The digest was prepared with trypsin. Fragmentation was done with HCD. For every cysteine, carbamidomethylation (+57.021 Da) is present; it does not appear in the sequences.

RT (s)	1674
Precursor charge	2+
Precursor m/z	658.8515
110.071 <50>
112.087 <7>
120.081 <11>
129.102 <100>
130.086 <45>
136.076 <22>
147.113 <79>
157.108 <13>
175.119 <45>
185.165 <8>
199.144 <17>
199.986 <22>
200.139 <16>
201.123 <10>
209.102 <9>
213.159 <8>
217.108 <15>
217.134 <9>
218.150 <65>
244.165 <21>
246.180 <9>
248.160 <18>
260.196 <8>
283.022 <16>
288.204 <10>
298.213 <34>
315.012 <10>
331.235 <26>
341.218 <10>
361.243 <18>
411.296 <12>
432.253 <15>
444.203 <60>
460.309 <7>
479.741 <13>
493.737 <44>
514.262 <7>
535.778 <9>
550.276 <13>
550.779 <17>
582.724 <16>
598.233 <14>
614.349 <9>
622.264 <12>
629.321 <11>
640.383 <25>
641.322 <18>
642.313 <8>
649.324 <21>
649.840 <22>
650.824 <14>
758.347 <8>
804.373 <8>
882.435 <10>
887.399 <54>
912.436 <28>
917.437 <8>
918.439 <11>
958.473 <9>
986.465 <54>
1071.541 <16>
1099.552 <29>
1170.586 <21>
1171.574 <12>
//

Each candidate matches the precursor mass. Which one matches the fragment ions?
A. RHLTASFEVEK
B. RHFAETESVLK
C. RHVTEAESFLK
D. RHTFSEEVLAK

D, sequence RHTFSEEVLAK. The counts of b and y ions that match are 2 for A, 4 for B, 3 for C and 10 for D.

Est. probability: 99%
Assignments: 129.102 y1-H2O | 147.113 y1 | 218.150 y2 | 444.203 b7++ | 986.465 b8 | 887.399 b7 | 110.071 immonium H | 130.086 y1-NH3 | 493.737 b8++ | 1099.552 b9 | 331.235 y3 | 649.840 precursor-H2O++ | 1170.586 b10 | 550.779 b9++ 13C | 200.139 y2-H2O | 550.276 b9++ | 120.081 immonium F | 201.123 y2-NH3 | 958.473 a8 | 213.159 int VL | 185.165 int VL-CO | 112.087 immonium R-NH3